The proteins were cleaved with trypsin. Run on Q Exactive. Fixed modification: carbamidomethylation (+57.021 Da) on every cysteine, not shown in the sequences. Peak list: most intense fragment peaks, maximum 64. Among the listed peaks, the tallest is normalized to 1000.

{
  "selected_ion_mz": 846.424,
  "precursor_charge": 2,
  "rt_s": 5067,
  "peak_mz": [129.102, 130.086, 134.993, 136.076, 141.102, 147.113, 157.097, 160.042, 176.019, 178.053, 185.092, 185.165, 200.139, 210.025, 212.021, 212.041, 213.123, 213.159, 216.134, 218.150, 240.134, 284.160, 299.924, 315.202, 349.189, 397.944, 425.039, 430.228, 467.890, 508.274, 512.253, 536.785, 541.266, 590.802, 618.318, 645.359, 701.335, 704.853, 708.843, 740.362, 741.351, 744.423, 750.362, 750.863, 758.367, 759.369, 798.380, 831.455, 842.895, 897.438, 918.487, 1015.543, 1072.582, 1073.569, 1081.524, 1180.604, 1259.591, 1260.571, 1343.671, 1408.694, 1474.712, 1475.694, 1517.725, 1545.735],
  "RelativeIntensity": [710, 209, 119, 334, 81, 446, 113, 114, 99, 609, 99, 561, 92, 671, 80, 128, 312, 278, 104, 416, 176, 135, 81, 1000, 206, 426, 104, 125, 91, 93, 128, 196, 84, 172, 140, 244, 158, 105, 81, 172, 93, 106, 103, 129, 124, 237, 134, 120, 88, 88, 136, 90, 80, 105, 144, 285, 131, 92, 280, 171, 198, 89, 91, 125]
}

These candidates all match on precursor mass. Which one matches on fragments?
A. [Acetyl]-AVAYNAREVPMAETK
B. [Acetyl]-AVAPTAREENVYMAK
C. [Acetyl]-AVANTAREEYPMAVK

Option B: [Acetyl]-AVAPTAREENVYMAK.

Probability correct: 99%
Marked peaks: y(1)-H2O at 129.10, y(1)-NH3 at 130.09, Y immonium at 136.08, y(1) at 147.11, y(2)-H2O at 200.14, b(2) at 213.12, y(2) at 218.15, b(3) at 284.16, y(3) at 349.19, y(4) at 512.25, b(10)^2+ at 541.27, b(11)^2+ at 590.80, y(12)^2+ at 704.85, y(13)^2+ at 740.36, b(10) at 1081.52, b(11) at 1180.60, b(12) at 1343.67, y(12) at 1408.69, b(13) at 1474.71, b(14) at 1545.74